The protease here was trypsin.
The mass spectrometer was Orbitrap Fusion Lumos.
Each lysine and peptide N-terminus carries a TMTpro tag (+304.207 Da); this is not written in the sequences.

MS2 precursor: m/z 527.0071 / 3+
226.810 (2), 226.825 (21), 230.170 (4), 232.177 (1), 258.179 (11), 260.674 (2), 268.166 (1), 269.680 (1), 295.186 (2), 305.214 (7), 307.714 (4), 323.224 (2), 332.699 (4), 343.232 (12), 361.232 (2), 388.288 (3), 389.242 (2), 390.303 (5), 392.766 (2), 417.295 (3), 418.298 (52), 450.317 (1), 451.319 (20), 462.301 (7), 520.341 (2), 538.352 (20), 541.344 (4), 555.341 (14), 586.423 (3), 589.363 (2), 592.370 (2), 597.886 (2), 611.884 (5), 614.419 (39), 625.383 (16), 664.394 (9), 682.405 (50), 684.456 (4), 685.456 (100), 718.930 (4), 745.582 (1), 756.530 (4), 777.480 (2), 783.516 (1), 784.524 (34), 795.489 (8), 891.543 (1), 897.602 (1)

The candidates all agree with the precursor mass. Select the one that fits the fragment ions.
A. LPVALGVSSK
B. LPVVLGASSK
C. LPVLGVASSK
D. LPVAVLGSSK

Select D (LPVAVLGSSK).

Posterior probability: 99%
Explained peaks: 260.674 is y2-H2O^2+; 268.166 is int PVA; 269.680 is y2^2+; 305.214 is cleaved tag; 332.699 is y4-H2O^2+; 389.242 is y5-H2O^2+; 390.303 is a1; 418.298 is b1; 451.319 is y1; 520.341 is y2-H2O; 538.352 is y2; 586.423 is a3; 614.419 is b3; 625.383 is y3; 664.394 is y4-H2O; 682.405 is y4; 685.456 is b4; 756.530 is a5; 777.480 is y5-H2O; 784.524 is b5; 795.489 is y5; 897.602 is b6